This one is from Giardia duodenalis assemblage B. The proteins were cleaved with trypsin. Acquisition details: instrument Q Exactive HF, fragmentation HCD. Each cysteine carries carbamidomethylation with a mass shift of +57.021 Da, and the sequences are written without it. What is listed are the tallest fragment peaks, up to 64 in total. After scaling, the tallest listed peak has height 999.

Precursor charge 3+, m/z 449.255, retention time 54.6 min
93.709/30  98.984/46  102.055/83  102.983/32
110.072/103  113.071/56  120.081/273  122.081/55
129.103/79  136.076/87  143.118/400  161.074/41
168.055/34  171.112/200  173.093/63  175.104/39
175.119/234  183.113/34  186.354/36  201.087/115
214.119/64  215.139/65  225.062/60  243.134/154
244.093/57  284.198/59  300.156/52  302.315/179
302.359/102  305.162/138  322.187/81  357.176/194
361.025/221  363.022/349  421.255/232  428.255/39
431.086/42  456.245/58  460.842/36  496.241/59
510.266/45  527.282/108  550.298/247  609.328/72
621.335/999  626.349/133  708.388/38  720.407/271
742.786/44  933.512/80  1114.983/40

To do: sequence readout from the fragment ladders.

Converting the precursor at m/z 449.255 (3+) to neutral mass gives 1344.743 Da.

y ions read from the C-terminal end; the starting point is water plus a proton (19.018):
y1 175.119: +156.101 = R
y2 322.187: +147.068 = F
y3 421.255: +99.068 = V
y4 550.298: +129.043 = E
y5 621.335: +71.037 = A
y6 720.407: +99.072 = V
y8 933.512: +213.105 = a gap (could be G + R, or N + V, in either order)
Gap between the last y ion and the whole peptide (MH+): 412.24 = a gap that this step does not resolve

b ladder, starting at 1.007 for a proton, read from the N-terminus:
b2 171.112: +170.105 = a gap (could be A + V, or G + L/I, in either order)
b3 284.198: +113.086 = L/I
b5 527.282: +243.084 = a gap (could be D + Q, or E + N, or G + W, in either order)
b6 626.349: +99.067 = V

Given the precursor mass, the b ion at 284.198 and the y ion at 933.512 break bonds that are 129.05 apart: E
Given the precursor mass, the b ion at 527.282 and the y ion at 933.512 break bonds that are 114.04 apart: N

The steps fix [gap 170.105]LENVVAEVFR, where a mass stands for residues that they leave open. L stands for leucine or isoleucine, which have the same mass.

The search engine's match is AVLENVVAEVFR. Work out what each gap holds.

170.105: AV, 170.106 by calculation
Total: 1344.740 Da calculated, 1344.743 Da from the precursor.

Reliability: firm
Interpreted peaks:
mz,ion
102.055,immonium E
120.081,immonium F
143.118,a2
171.112,b2
173.093,int AE-CO
175.119,y1
201.087,int AE
214.119,int NV
215.139,int LE-CO
243.134,int LE
244.093,int EN
284.198,b3
300.156,int VAE
305.162,y2-NH3
322.187,y2
357.176,int LEN
421.255,y3
456.245,int VLEN
527.282,b5
550.298,y4
609.328,b6-NH3
621.335,y5
626.349,b6
708.388,b7-NH3
720.407,y6
933.512,y8